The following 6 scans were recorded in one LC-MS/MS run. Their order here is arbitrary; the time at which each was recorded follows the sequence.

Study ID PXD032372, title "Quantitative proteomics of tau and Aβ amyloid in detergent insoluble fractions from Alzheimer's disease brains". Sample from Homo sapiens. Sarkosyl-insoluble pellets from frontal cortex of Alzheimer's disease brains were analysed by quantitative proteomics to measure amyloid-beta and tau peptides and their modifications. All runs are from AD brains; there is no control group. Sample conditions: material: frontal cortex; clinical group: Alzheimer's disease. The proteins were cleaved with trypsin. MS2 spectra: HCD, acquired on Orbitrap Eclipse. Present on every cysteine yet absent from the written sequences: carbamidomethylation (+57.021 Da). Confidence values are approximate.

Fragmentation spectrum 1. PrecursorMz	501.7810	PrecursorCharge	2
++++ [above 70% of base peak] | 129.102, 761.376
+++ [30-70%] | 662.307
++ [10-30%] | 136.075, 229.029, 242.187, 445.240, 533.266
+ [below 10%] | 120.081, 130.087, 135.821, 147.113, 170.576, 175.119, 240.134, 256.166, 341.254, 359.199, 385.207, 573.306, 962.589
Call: LKVESSPSR (prob. 0.99)
Interpreted peaks: 175.119 [y1] | 242.187 [b2] | 341.254 [b3] | 359.199 [y3] | 445.240 [y8 2+] | 533.266 [y5] | 662.307 [y6] | 761.376 [y7]
Elution time: 20.1 minutes

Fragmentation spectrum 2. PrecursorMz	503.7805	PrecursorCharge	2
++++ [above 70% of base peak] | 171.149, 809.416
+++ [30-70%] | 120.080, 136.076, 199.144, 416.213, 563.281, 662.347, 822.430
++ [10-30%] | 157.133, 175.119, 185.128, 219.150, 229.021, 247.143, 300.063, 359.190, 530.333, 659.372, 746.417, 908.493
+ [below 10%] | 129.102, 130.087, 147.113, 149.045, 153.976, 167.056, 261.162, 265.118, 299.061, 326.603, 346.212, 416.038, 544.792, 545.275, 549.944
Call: ALYEELLR (prob. 0.98)
Interpreted peaks: 136.076 [immonium Y] | 157.133 [a2] | 175.119 [y1] | 185.128 [b2] | 530.333 [y4] | 659.372 [y5] | 822.430 [y6]
Elution time: 73.0 minutes

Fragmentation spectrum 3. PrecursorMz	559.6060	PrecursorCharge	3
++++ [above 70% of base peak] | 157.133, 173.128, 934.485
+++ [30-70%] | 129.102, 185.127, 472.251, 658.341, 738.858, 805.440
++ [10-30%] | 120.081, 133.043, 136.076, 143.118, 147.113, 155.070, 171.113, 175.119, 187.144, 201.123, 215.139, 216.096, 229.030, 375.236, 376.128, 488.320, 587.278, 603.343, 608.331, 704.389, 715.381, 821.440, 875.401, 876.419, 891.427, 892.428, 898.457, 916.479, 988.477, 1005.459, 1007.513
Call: SLCSQLLCKDPAER (prob. 0.99)
Interpreted peaks: 133.043 [immonium C(cam)] | 173.128 [a2] | 175.119 [y1] | 201.123 [b2] | 376.128 [int. CSQ] | 472.251 [y4] | 587.278 [y5] | 715.381 [y6] | 738.858 [y12 2+] | 875.401 [y7] | 988.477 [y8]
Likely interfering peptide: AIETTDIISR, 2+, precursor 559.81. Ions: 185.127 [b2] | 375.236 [y3] | 488.320 [y4] | 603.343 [y5] | 704.389 [y6] | 805.440 [y7] | 934.485 [y8]
Elution time: 52.2 minutes

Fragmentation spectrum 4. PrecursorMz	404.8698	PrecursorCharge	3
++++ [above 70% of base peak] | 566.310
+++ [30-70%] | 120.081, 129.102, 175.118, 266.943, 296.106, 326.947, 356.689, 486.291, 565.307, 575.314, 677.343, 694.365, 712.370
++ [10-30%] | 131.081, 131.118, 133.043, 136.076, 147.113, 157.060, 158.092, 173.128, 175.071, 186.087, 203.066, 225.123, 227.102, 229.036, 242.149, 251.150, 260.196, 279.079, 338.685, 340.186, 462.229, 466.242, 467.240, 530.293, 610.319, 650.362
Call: SDNALHLASER (prob. 0.99)
Interpreted peaks: 158.092 [y1-NH3] | 175.071 [a2] | 175.118 [y1] | 203.066 [b2] | 356.689 [y6 2+] | 462.229 [y4] | 575.314 [y5] | 694.365 [y6-H2O] | 712.370 [y6]
Elution time: 31.4 minutes

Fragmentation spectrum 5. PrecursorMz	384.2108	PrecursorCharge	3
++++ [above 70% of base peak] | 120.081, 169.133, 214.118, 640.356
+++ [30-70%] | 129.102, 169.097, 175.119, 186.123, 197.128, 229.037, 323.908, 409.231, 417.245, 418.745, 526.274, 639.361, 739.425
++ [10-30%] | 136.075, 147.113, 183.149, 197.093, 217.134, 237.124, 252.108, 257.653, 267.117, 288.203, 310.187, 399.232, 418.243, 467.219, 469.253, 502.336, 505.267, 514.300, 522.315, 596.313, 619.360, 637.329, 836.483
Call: TLHDIGPEIR (prob. 0.99)
Interpreted peaks: 175.119 [y1] | 197.128 [b2-H2O] | 257.653 [y4 2+] | 288.203 [y2] | 399.232 [y3-H2O] | 417.245 [y3] | 514.300 [y4] | 637.329 [b6]
Elution time: 41.1 minutes

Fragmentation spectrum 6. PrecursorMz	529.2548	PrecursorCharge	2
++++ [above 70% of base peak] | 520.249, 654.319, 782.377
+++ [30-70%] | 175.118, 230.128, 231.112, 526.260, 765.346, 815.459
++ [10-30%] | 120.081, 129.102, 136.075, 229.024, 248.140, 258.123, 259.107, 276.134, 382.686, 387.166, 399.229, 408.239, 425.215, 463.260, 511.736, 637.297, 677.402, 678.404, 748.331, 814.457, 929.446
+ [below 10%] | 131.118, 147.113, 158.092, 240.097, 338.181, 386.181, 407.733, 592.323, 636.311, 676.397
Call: QFQQTSYR (prob. 0.99)
Interpreted peaks: 120.081 [immonium F] | 136.075 [immonium Y] | 158.092 [y1-NH3] | 175.118 [y1] | 248.140 [a2] | 258.123 [b2-H2O] | 259.107 [b2-NH3] | 276.134 [b2] | 338.181 [y2] | 382.686 [y6-H2O 2+] | 386.181 [b3-H2O] | 387.166 [b3-NH3] | 425.215 [y3] | 520.249 [prec-H2O 2+] | 526.260 [y4] | 636.311 [y5-H2O] | 637.297 [y5-NH3] | 654.319 [y5] | 765.346 [y6-NH3] | 782.377 [y6] | 929.446 [y7]
Elution time: 26.0 minutes